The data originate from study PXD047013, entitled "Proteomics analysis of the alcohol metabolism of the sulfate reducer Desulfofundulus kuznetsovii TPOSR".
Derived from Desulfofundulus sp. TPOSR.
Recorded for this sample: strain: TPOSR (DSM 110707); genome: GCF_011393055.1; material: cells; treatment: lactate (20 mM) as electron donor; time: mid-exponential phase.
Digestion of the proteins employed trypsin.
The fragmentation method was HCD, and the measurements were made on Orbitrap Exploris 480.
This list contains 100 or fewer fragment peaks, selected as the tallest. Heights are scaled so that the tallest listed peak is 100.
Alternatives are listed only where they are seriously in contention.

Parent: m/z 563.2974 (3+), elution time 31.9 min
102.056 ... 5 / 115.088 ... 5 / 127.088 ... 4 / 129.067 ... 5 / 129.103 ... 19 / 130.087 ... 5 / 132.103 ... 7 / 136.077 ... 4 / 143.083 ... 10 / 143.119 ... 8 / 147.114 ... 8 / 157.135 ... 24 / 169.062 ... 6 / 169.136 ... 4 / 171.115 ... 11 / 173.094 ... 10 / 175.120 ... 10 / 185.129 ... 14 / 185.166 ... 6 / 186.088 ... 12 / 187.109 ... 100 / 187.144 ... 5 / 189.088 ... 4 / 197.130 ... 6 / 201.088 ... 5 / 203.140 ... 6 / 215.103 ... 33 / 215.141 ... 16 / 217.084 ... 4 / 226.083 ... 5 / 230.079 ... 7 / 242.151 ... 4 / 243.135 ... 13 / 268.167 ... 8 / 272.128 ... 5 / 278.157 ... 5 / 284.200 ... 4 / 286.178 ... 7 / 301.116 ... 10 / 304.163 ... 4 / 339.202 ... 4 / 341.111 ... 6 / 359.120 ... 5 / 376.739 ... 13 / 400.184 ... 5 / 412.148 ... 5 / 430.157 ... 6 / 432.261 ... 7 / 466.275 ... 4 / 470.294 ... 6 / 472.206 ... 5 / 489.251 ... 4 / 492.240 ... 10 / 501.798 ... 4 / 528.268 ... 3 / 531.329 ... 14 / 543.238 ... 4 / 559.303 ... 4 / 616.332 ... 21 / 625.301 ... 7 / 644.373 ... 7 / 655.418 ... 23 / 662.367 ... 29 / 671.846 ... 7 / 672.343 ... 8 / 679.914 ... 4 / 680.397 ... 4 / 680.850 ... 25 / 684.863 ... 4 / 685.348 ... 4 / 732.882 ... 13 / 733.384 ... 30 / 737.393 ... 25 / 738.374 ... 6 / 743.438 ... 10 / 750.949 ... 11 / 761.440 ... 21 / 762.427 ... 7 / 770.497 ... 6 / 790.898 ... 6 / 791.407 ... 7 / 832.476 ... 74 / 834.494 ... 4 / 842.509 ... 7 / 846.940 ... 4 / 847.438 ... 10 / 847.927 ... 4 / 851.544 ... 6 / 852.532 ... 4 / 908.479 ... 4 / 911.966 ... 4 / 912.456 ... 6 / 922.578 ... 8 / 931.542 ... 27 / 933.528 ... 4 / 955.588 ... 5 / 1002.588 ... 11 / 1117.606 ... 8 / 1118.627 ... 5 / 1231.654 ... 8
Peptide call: DVLENDAVAVMVKER - confident
PTMs: none; Formula: C71H122N20O25S; Calculated mass: 1686.8611 Da; Protein: Iron-only hydrogenase maturation protein HydF (SAMN02745219_01261, A0A1M6ENH9); Residues: 215-229; Stretches of unproven order: D1-V2
Annotated peaks: a2 187.109, y7 832.476, b2 215.103, y5 662.367, y8 931.542, y12++ 680.850, y13++ 737.393, y11++ 616.332, y6 761.440, int LE-CO 215.141, y4 531.329, int LE 243.135, y9 1002.588, int AV 171.115, int NDA 301.116, y6-H2O 743.438, y1 175.120, y11 1231.654, int AV-CO 143.119, y12-NH3++ 672.343, y10 1117.606, y3 432.261, int ND 230.079, y12-H2O++ 671.846, int END-H2O 341.111, int ENDA 430.157, int NDAV 400.184, int LEND 472.206, imm(E) 102.056, int END 359.120, int AVA 242.151, y10++ 559.303, y9++ 501.798, y8++ 466.275, y2 304.163